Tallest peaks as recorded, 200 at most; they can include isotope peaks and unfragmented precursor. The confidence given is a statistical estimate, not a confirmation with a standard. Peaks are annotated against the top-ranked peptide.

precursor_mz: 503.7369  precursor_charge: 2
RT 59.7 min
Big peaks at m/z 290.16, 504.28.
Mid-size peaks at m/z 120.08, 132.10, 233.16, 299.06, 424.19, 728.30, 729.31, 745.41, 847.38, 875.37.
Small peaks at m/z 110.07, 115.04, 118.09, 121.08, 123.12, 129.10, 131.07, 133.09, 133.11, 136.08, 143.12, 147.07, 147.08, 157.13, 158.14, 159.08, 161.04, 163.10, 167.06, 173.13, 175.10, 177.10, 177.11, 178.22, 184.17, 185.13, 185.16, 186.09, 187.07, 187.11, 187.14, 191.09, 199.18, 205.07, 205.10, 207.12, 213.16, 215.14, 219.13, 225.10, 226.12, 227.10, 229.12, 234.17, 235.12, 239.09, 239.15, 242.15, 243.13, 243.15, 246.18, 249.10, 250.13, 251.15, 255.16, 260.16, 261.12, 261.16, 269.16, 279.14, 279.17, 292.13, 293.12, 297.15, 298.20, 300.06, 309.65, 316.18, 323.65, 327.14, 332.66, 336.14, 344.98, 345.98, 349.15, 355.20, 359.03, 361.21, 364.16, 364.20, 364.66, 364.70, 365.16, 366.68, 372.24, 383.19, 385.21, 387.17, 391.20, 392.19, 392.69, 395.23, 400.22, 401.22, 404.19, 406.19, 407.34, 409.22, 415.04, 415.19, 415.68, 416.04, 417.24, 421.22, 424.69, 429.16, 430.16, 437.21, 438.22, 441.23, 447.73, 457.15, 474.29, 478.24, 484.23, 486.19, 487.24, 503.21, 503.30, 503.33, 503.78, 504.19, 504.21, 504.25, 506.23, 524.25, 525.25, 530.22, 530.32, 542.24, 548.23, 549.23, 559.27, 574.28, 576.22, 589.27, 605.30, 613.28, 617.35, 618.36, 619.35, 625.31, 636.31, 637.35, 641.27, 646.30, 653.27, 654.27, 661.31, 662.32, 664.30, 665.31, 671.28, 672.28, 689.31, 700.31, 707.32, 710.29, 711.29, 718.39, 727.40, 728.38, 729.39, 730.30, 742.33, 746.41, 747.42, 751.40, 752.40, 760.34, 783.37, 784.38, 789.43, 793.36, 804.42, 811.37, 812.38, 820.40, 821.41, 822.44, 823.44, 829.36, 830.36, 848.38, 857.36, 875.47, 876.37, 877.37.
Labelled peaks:
m/z 728.30: b7
m/z 120.08: imm. F
m/z 875.37: b8
m/z 132.10: y1
m/z 847.38: a8
m/z 729.31: b7 M+1
m/z 671.28: b6
m/z 876.37: b8 M+1
m/z 159.08: a2
m/z 848.38: a8 M+1
m/z 437.21: b4
m/z 524.25: b5
m/z 279.17: y2
m/z 664.30: b7-CH4SO
m/z 811.37: b8-CH4SO
m/z 364.66: b7++
m/z 110.07: imm. H
m/z 710.29: b7-H2O
m/z 187.07: b2
m/z 700.31: a7
m/z 653.27: b6-H2O
m/z 261.16: y2-H2O
m/z 429.16: internal HSM[Oxidation]G
m/z 121.08: imm. F M+1
m/z 409.22: a4
m/z 672.28: b6 M+1
m/z 857.36: b8-H2O
m/z 812.38: b8-CH4SO M+1
m/z 365.16: b7++ M+1
m/z 327.14: b6-H2O++
m/z 689.31: y6-H2O
m/z 707.32: y6
m/z 665.31: b7-CH4SO M+1
m/z 525.25: b5 M+1
m/z 438.22: b4 M+1
m/z 820.40: y7
m/z 506.23: b5-H2O
m/z 877.37: b8 M+2
m/z 336.14: b6++
m/z 133.11: y1 M+1
m/z 654.27: b6-H2O M+1
m/z 711.29: b7-H2O M+1
m/z 430.16: internal HSM[Oxidation]G M+1
Call: DAIHSM[Oxidation]GFI (prob. 99%)
Formula: C44H67N11O14S; Monoisotopic mass: 1005.4590 Da; Precursor mass error: +0.3 ppm; Bond coverage: 7 of 8; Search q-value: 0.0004; From protein: Rho-associated protein kinase 1 (ROCK1, Q13464); Protein's organism: Homo sapiens; Order taken from the database: D1-A2

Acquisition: Taxon: Homo sapiens. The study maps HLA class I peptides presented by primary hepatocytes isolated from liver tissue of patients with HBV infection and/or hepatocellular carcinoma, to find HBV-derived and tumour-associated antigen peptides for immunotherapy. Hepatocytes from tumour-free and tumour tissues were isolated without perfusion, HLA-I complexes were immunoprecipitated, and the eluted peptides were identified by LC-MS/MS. Sample details: extract: HLA-I bound peptides (immunoprecipitation). Digestion enzyme: none used. The instrument was Orbitrap Fusion Lumos, and the fragmentation method was HCD.